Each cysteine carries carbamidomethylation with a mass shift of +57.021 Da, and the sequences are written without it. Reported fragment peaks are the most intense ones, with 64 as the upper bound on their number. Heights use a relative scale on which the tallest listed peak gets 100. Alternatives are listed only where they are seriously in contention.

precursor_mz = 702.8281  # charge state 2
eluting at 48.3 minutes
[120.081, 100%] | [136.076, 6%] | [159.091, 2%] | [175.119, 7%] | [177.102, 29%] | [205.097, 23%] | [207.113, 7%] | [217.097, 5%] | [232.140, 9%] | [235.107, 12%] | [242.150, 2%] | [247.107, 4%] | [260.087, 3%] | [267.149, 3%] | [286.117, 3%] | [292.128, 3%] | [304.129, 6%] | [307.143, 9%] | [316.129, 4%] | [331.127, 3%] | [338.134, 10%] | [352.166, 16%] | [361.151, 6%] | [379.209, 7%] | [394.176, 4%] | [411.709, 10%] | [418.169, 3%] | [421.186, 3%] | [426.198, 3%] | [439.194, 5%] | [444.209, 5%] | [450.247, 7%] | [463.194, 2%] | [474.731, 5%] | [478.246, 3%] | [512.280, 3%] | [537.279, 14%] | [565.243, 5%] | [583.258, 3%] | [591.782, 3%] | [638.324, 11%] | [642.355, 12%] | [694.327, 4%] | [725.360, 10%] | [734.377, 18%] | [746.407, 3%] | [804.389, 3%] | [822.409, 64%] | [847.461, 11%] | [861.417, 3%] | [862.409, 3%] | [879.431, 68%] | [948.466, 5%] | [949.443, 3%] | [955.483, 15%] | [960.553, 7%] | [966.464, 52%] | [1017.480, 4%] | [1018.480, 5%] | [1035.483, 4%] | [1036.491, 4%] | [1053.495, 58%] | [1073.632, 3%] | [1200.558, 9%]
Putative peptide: GFFSSGPSTSAFGR
P(correct): 99%
Runners-up: none in contention
Elemental formula: C63H89N17O20
Monoisotopic mass: 1403.6470 Da
Matched intensity: 77%
Bonds covered: 12 of 13
Protein: Pleckstrin homology domain-containing family G member 5 (PLEKHG5, O94827)
Protein positions: 252-265
Taxon: Homo sapiens
Order not fixed by the main ion series: G1-F2
Peaks accounted for:
[120.081, 100%] (F immonium) | [136.076, 6%] (unknown) | [159.091, 2%] (unknown) | [175.119, 7%] (y1+) | [177.102, 29%] (a2+) | [205.097, 23%] (b2+) | [207.113, 7%] (int(FS-CO)) | [217.097, 5%] (int(FS-H2O)) | [232.140, 9%] (y2+) | [235.107, 12%] (int(FS)) | [242.150, 2%] (unknown) | [247.107, 4%] (unknown) | [260.087, 3%] (unknown) | [267.149, 3%] (unknown) | [286.117, 3%] (unknown) | [292.128, 3%] (unknown) | [304.129, 6%] (unknown) | [307.143, 9%] (unknown) | [316.129, 4%] (unknown) | [331.127, 3%] (unknown) | [338.134, 10%] (unknown) | [352.166, 16%] (b3+) | [361.151, 6%] (unknown) | [379.209, 7%] (y3+) | [394.176, 4%] (unknown) | [411.709, 10%] (y8++) | [418.169, 3%] (unknown) | [421.186, 3%] (b4-H2O+) | [426.198, 3%] (unknown) | [439.194, 5%] (b4+) | [444.209, 5%] (int(PSTSA)) | [450.247, 7%] (y4+) | [463.194, 2%] (unknown) | [474.731, 5%] (y10-H2O++) | [478.246, 3%] (unknown) | [512.280, 3%] (unknown) | [537.279, 14%] (y5+) | [565.243, 5%] (b6-H2O+) | [583.258, 3%] (unknown) | [591.782, 3%] (y12-H2O++) | [638.324, 11%] (y6+) | [642.355, 12%] (unknown) | [694.327, 4%] (unknown) | [725.360, 10%] (y7+) | [734.377, 18%] (unknown) | [746.407, 3%] (unknown) | [804.389, 3%] (unknown) | [822.409, 64%] (y8+) | [847.461, 11%] (unknown) | [861.417, 3%] (y9-H2O+) | [862.409, 3%] (y9-NH3+) | [879.431, 68%] (y9+) | [948.466, 5%] (unknown) | [949.443, 3%] (y10-NH3+) | [955.483, 15%] (unknown) | [960.553, 7%] (unknown) | [966.464, 52%] (y10+) | [1017.480, 4%] (unknown) | [1018.480, 5%] (unknown) | [1035.483, 4%] (y11-H2O+) | [1036.491, 4%] (y11-H2O+ iso1) | [1053.495, 58%] (y11+) | [1073.632, 3%] (unknown) | [1200.558, 9%] (y12+)

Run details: The sample under study is from Homo sapiens. The peptide ions were fragmented by HCD.